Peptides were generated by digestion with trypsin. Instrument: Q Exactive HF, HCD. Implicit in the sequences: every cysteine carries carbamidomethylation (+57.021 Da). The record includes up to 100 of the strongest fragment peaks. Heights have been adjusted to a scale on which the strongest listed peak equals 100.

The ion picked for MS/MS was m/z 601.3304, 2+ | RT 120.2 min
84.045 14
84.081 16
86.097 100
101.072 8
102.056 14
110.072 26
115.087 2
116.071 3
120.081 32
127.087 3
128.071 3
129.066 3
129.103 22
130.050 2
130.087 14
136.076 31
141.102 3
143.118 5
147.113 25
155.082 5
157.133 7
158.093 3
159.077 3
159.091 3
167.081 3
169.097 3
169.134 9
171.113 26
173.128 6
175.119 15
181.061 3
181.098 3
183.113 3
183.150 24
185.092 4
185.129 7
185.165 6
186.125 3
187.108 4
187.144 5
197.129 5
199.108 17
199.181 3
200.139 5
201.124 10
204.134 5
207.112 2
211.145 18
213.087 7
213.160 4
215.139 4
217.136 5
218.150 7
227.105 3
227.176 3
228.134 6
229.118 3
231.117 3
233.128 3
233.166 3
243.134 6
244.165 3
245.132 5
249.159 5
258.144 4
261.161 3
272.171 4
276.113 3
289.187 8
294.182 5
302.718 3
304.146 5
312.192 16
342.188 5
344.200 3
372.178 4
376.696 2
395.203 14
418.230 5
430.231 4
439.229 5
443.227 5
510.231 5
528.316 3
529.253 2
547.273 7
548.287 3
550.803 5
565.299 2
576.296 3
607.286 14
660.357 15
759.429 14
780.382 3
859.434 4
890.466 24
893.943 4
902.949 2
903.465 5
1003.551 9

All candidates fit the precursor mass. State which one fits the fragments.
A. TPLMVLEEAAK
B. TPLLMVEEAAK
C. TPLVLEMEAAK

TPLMVLEEAAK, labeled A. Count of matched b and y ions: 12 for A, 10 for B and 9 for C.

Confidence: near certain
Marked peaks: 86.097 imm(L/I), 171.113 a2, 147.113 y1, 890.466 y8, 129.103 y1-H2O, 199.108 b2, 312.192 b3, 84.081 imm(K-NH3), 660.357 y6, 130.087 y1-NH3, 84.045 imm(E-H2O), 102.056 imm(E), 759.429 y7, 201.124 y2-NH3, 1003.551 y9, 289.187 y3, 218.150 y2, 547.273 y5, 342.188 int(PLM), 418.230 y4, 550.803 y10++, 200.139 y2-H2O, 294.182 b3-H2O, 372.178 int(LEE), 344.200 int(LMV), 181.098 b2-H2O